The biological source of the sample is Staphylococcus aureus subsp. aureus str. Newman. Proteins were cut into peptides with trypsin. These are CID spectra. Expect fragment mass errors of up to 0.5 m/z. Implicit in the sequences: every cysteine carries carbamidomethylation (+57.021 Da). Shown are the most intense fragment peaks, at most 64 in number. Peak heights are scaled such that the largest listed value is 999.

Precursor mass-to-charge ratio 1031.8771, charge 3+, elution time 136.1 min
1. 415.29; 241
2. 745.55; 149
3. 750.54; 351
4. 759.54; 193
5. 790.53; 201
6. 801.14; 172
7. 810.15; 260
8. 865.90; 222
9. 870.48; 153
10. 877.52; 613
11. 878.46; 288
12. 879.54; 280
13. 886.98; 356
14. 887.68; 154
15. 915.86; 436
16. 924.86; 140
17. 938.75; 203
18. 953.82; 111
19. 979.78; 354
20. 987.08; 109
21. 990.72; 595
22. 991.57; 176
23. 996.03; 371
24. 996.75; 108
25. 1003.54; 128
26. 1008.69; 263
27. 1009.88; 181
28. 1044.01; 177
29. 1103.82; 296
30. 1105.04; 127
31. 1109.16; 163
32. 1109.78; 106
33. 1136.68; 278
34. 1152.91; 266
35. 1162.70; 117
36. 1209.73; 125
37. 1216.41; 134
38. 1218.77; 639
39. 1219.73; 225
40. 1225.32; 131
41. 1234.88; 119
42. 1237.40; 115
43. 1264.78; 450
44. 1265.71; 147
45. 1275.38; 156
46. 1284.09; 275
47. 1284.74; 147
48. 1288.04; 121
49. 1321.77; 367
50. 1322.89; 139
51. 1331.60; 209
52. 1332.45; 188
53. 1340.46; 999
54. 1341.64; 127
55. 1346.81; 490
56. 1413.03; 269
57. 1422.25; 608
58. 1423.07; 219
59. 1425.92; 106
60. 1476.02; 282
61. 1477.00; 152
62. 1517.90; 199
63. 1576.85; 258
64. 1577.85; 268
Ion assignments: 415.29 -> y3, 790.53 -> y6, 877.52 -> y7, 990.72 -> y8, 1103.82 -> y9, 1218.77 -> y10, 1346.81 -> y11, 1476.02 -> y12, 1576.85 -> y13, 886.98 -> y15++, 915.86 -> y16++, 979.78 -> y17++, 1237.40 -> y21++, 750.54 -> b6, 1008.69 -> b8, 1136.68 -> b9, 1264.78 -> b10, 1321.77 -> b11, 1517.90 -> b13, 759.54 -> b13++, 810.15 -> b14++, 938.75 -> b16++, 996.03 -> b17++, 1109.16 -> b19++, 1152.91 -> b20++, 1284.09 -> b22++, 1340.46 -> b23++, 1284.74 -> y22-H2O++, 801.14 -> b14-H2O++, 987.08 -> b17-H2O++, 1225.32 -> b21-H2O++, 1413.03 -> b24-H2O++, 878.46 -> y7 isotope, 1009.88 -> b8 isotope, 1219.73 -> y10 isotope, 1265.71 -> b10 isotope, 1322.89 -> b11 isotope, 1477.00 -> y12 isotope, 1577.85 -> y13 isotope
Putative peptide: VR(+10)ELLEEEQQGPVTEQDIISYVLYPK(+8) [99%]
Mods: a heavy SILAC label on R2 and a heavy SILAC label on K26; Molecular formula: C126[13C]12H219N27[15N]6O46; Theoretical neutral mass: 3092.6037 Da; Explained intensity: 73%; Residues the ladder does not order: V1-L5, P12-V13, Y21-V22, Y24-K26